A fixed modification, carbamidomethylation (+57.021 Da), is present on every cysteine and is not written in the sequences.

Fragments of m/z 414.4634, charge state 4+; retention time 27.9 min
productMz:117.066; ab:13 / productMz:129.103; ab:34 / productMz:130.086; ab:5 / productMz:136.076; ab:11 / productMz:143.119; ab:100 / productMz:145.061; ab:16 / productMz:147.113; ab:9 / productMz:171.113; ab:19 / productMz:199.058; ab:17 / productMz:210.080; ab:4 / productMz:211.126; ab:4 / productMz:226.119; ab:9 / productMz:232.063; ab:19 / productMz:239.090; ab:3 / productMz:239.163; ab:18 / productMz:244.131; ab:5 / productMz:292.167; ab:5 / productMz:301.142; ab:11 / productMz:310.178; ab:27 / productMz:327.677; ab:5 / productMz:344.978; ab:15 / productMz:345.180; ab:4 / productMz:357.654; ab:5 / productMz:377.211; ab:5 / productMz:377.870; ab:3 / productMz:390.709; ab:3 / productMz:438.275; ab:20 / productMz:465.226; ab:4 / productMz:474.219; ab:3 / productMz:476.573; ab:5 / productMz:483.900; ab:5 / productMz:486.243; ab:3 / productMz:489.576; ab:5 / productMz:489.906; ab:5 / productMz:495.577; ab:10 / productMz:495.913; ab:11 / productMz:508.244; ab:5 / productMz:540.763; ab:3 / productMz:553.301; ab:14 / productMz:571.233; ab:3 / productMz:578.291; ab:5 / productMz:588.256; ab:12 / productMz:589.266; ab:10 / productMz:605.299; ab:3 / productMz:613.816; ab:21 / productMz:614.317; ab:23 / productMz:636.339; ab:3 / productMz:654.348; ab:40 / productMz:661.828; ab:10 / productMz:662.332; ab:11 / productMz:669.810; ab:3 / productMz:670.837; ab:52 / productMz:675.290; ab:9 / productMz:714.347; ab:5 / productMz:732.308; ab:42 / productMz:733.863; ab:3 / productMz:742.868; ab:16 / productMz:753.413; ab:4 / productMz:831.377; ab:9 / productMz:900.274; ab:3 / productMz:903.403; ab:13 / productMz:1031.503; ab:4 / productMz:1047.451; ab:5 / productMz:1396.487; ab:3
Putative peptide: AVGSNARMDVTDKYK
Chance of being right: 99%
Competing matches: none
Chemical formula: C69H115N21O24S | Monoisotopic mass: 1653.8145 Da | Mass error: +6.1 ppm | Share of listed intensity explained: 68% | Backbone bonds with an ion: 11 of 14 | Source protein: Protein-glutamine gamma-glutamyltransferase E (TGM3, Q08188) | Position in protein: 427-441 | Species: Homo sapiens
Assignments: 143.119: a2, 670.837: y11(2+), 654.348: y5, 129.103: y1-H2O, 310.178: y2, 614.317: y10(2+) 13C, 613.816: y10(2+), 438.275: y3, 171.113: b2, 742.868: y13(2+), 145.061: int GS, 553.301: y4, 117.066: int GS-CO, 662.332: y11-NH3(2+), 495.913: y13(3+) 13C, 136.076: Imm-Y, 661.828: y11-H2O(2+), 495.577: y13(3+), 147.113: y1, 327.677: y5(2+), 578.291: y9(2+), 714.347: y12(2+), 508.244: int TDKY, 377.211: y6(2+), 476.573: y12(3+), 130.086: y1-NH3, 292.167: y2-H2O, 244.131: int DK, 753.413: y6, 211.126: y3-NH3(2+), 345.180: int TDK, 636.339: y5-H2O, 733.863: y13-H2O(2+), 605.299: y10-NH3(2+)

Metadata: Taxon: Homo sapiens. The enzyme used for digestion was trypsin. Fragmentation | HCD.